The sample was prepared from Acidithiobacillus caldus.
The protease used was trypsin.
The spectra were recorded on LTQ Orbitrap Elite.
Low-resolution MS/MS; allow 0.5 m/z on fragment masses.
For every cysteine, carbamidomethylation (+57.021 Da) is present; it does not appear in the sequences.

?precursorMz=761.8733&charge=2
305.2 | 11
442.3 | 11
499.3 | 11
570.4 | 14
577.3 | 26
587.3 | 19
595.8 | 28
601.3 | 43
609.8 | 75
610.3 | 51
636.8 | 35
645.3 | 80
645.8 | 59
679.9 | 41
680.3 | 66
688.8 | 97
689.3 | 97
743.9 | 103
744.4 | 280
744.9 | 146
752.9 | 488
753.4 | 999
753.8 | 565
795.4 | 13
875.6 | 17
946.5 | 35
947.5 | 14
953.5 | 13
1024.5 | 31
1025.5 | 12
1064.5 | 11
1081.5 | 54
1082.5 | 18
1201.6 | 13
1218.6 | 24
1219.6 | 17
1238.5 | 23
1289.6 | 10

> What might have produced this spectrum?
* QRYEAFGTAGHASK (prob. 99%)

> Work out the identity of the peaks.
[(305.2, "y3"), (442.3, "y4"), (499.3, "y5"), (570.4, "y6"), (946.5, "y10"), (1238.5, "y12"), (577.3, "b4"), (795.4, "b6"), (953.5, "b8"), (1024.5, "b9"), (1081.5, "b10"), (1218.6, "b11"), (609.8, "b11^2"), (1289.6, "b12"), (645.3, "b12^2"), (1064.5, "b10-17"), (679.9, "b13-18^2"), (688.8, "b13^2 or y13-18^2"), (752.9, "precursor-18^2"), (753.8, "precursor-17^2"), (947.5, "y10 isotope"), (1025.5, "b9 isotope"), (1082.5, "b10 isotope"), (1219.6, "b11 isotope")]

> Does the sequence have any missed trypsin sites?
1; cleavage was missed after R2.